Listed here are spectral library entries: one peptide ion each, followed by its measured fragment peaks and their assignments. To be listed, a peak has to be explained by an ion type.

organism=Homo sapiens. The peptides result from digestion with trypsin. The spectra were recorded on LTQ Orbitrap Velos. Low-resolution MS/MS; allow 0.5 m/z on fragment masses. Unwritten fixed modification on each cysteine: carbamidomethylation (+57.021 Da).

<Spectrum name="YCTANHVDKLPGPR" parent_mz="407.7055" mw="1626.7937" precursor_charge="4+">
<moz>175.11 324.20 329.35 334.38 374.50 426.36 427.36 435.89 489.22 539.53 602.10 652.99 667.51</moz>
<h>6 10 13 10 10 100 20 48 31 12 9 3 2</h>
<ann>"y1" "b2" "y3" "y6^2 or y9-18^3" "b6^2" "y4" "y4+i" "y12^3" "y13^3" "y5" "b10^2" "y12^2" "y6"</ann>
</Spectrum>
Estimated probability: 0.99